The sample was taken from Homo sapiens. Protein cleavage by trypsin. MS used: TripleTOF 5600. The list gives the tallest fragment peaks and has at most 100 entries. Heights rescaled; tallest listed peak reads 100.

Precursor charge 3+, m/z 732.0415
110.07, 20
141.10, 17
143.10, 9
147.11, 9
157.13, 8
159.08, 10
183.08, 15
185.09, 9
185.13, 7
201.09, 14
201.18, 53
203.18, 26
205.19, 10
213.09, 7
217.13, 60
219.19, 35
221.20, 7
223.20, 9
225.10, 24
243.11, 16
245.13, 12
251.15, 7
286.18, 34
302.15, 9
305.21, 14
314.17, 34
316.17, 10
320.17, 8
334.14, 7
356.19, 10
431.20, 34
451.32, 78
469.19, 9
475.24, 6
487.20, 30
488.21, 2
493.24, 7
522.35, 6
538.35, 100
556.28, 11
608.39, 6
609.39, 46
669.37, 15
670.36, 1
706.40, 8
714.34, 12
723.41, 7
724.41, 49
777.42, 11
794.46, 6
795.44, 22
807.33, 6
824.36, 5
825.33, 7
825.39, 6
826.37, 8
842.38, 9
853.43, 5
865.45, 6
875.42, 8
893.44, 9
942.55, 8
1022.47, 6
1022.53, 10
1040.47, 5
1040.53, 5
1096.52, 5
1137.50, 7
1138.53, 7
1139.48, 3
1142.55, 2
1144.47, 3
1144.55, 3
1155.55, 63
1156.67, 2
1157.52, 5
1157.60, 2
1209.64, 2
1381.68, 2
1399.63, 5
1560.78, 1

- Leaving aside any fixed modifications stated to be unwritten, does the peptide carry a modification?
  Yes, this peptide has acetylation on the N-terminus and an iTRAQ 8-plex tag on K17.

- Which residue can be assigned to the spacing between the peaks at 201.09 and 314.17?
  The spacing of 113.08 matches leucine or isoleucine (L/I), whose residue mass is 113.08.

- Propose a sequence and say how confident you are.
  [+42.0106]-SAIQNLHSFDPFADASK[+304.2054]
Confidence: firm, 99%

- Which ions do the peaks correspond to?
  451.32: y1, 538.35: y2, 609.39: y3, 724.41: y4, 795.44: y5, 201.09: b2, 314.17: b3, 556.28: b5, 669.37: b6, 893.44: b8, 1040.53: b9, 1155.55: b10, 706.40: y4-H2O, 1022.53: y7-NH3, 875.42: b8-H2O, 1138.53: b10-NH3, 1381.68: b12-H2O, 286.18: a3, 159.08: AS internal, 185.09: DP-CO internal, 213.09: DP internal, 217.13: PF-CO internal, 225.10: HS internal, 243.11: QN internal, 245.13: PF internal, 316.17: PFA internal, 356.19: IQN internal, 431.20: DPFA internal, 110.07: H immonium, 305.21: cleaved tag

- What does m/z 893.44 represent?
  m/z 893.44 = b8; the first 8 residues (SAIQNLHS), charge 1+.